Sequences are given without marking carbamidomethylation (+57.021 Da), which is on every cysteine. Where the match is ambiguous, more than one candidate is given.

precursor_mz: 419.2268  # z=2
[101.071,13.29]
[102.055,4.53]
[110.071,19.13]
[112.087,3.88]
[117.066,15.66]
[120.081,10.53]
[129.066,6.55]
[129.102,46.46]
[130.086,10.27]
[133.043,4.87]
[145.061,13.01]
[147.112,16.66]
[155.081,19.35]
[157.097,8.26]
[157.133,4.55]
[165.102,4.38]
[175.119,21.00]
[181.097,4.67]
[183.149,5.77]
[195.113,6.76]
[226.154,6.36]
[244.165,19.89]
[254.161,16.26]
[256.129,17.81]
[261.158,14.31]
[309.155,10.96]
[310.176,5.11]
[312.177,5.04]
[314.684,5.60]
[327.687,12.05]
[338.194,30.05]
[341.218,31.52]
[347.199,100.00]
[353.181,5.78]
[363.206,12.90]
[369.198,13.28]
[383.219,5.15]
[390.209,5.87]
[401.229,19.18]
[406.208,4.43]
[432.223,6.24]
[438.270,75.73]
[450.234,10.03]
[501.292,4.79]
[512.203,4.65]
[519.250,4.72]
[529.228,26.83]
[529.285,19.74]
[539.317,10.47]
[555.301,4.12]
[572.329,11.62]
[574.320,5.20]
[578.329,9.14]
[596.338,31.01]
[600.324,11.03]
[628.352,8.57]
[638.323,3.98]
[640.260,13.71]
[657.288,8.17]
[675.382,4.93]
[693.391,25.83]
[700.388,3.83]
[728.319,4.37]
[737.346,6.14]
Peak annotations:
ion	m/z
y1 +K	147.11
y2 +P	244.17
y3 +P	341.22
y4 +P	438.27
y5 +T	539.32
y6 +G	596.34
y7 +P	693.39
y7^2	347.20
b2 +GS	145.06
y1-H2O	129.10
y1-NH3	130.09
y2-H2O	226.15
y5-H2O^2	261.16
y6-H2O	578.33
y7-H2O	675.38
y7-H2O^2	338.19
a2	117.07
internal PG	155.08
internal PP	195.11
internal PGT	256.13
internal PGTP	353.18
internal PGTPP	450.23
Top hit: GSPGTPPPK, probability 99%
Mods: none
Precursor error: -0.2 ppm
Cleavages seen: 7 of 8
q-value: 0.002
Protein's organism: Homo sapiens
Neutral mass: 836.439 Da
Residues the ladder does not order: G1-S2

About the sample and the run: organism=Homo sapiens. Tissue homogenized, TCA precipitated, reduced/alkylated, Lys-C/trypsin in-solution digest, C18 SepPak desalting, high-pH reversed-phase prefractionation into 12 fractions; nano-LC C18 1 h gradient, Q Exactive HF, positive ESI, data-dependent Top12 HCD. Experimental condition: material: right atrium biopsy; clinical group: mitral valve regurgitation; fraction: 2. Proteolysis: trypsin. Spectra were acquired by HCD fragmentation.